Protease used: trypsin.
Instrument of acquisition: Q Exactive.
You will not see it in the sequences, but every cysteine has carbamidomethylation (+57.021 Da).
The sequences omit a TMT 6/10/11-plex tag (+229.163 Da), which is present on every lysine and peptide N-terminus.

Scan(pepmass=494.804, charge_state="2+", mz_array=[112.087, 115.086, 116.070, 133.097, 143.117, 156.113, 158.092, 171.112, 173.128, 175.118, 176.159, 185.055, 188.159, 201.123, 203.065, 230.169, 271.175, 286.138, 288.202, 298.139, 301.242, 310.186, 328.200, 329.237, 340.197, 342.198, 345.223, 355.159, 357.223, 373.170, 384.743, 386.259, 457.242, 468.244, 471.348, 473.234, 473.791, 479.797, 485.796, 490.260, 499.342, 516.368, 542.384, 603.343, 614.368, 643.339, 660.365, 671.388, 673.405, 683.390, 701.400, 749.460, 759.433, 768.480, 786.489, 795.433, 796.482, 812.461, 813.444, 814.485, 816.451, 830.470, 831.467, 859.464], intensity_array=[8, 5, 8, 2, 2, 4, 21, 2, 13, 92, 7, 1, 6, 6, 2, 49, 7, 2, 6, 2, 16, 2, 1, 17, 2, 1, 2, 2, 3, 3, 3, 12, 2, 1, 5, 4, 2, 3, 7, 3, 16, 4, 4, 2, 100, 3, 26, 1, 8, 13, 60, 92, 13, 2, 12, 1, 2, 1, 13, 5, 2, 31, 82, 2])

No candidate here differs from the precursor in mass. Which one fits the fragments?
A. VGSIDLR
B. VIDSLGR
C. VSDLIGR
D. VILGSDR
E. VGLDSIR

Final answer: E, VGLDSIR. b and y ions matched in the spectrum: 8 for A, 5 for B, 5 for C, 4 for D and 11 for E.

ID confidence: 0.99
Matched peaks: {"y1": 175.118, "y2": 288.202, "y4": 490.260, "y5": 603.343, "y6": 660.365, "b1": 329.237, "b2": 386.259, "b3": 499.342, "b4": 614.368, "b5": 701.400, "b6": 814.485, "y1-NH3": 158.092, "y2-NH3": 271.175, "y3-H2O": 357.223, "y4-NH3": 473.234, "y6-NH3": 643.339, "b5-H2O": 683.390, "a1": 301.242, "a3": 471.348, "a5": 673.405, "a6": 786.489, "prec-H2O 2+": 485.796, "internal GL-CO": 143.117, "internal GL": 171.112, "internal SI-CO": 173.128, "internal DS-H2O": 185.055, "internal SI": 201.123, "internal DS": 203.065, "internal GLD": 286.138, "internal GLDS": 373.170, "R-NH3 immonium": 112.087, "whole tag": 230.169}